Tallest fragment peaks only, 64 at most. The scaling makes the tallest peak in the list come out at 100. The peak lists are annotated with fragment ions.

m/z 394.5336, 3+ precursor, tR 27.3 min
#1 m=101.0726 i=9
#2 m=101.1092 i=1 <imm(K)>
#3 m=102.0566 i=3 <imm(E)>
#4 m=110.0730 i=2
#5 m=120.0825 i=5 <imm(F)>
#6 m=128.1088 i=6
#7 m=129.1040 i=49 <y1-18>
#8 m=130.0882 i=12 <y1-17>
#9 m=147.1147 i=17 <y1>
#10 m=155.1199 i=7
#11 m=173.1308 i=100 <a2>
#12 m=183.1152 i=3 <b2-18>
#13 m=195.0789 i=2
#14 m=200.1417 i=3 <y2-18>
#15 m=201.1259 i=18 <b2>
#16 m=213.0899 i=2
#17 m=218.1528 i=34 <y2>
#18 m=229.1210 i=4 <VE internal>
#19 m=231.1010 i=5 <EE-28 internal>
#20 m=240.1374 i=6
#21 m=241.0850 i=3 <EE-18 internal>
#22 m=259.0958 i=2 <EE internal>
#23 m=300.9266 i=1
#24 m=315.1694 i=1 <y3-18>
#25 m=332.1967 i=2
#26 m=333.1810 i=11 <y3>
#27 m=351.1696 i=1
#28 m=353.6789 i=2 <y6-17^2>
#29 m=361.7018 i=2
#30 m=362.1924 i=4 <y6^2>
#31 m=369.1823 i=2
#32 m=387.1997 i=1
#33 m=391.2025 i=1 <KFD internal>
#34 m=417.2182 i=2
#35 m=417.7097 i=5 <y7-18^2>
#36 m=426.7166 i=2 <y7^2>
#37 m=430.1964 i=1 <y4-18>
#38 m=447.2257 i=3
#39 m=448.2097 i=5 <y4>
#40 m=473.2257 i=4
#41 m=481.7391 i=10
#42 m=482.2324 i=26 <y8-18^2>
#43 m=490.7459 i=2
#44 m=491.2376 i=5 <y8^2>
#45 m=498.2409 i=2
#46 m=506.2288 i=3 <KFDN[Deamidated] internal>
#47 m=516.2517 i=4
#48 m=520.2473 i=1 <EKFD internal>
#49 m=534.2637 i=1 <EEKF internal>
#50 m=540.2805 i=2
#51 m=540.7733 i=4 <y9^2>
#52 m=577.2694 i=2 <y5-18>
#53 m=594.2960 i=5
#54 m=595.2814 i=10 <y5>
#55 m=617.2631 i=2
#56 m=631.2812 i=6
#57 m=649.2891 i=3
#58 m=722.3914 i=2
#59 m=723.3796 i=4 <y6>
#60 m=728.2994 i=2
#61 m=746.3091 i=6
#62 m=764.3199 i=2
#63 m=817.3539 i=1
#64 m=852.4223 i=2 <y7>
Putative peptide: TVEEKFDN[Deamidated]AK
Reliability: 98%
Calculated monoisotopic mass: 1180.5612 Da | Mass error: +15.0 ppm | Intensity explained: 78% | Cleavages seen: 9 of 9 | Neutral mass: 1180.579 Da | Order taken from the database: none

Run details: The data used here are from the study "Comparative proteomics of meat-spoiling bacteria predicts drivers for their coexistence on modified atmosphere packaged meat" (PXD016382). Conditions of this sample: material: bacterial cells; medium: meat simulation medium; time: exponential growth phase. Digestion protease: trypsin. The instrument in this experiment was Q Exactive HF-X; ions were fragmented by HCD.